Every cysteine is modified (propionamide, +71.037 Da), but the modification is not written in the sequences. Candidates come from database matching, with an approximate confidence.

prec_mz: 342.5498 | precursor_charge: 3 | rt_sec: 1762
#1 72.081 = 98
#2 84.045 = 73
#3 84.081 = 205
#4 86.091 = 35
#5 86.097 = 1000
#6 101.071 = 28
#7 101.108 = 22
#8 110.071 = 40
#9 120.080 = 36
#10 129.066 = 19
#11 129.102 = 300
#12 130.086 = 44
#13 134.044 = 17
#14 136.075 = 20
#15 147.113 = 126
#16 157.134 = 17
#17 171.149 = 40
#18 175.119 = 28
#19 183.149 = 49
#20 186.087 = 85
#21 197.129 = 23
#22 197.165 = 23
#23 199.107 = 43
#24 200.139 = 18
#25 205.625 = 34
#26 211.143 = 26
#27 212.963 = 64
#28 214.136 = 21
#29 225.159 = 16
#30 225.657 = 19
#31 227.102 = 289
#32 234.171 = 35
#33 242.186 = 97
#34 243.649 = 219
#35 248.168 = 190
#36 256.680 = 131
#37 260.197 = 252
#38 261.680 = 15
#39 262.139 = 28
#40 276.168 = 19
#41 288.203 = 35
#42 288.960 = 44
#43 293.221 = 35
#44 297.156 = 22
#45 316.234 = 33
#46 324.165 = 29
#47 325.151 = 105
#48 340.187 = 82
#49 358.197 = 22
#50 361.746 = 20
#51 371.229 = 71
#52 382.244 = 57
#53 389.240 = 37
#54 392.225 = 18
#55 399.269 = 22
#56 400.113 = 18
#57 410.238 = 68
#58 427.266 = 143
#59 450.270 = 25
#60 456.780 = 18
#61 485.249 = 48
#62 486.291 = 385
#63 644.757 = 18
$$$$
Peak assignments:
147.113  y1
260.197  y2
389.240  y3
486.291  y4
243.649  y4²⁺
456.780  y8²⁺
242.186  b2
427.266  b4
214.136  b4²⁺
129.102  y1-H2O
130.086  y1-NH3
371.229  y3-H2O
225.159  b2-NH3
410.238  b4-NH3
205.625  b4-NH3²⁺
399.269  a4
183.149  internal IP-CO
186.087  internal GQ
199.107  internal PE-CO
211.143  internal IP
227.102  internal PE
340.187  internal IPE
84.045  immonium E-H2O
84.081  immonium K-NH3
86.097  immonium L/I
101.071  immonium Q
101.108  immonium K
Putative peptide: LKGQIPEIK (confidence 99%)
Modifications: none | Molecular formula: C47H84N12O13 | Share of listed intensity explained: 72% | Backbone bonds with an ion: 7 of 8 | Precursor neutral mass: 1024.628 Da | Order not shown by the fragments: G3-Q4

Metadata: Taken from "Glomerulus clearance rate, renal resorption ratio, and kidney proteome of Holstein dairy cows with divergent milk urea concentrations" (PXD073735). The origin of the sample is Bos taurus. Recorded for this sample: strain: German Holstein; material: kidney cortex and medulla; medium: total mixed ration, 15% crude protein. The sample was digested using trypsin. Recorded on Q Exactive HF.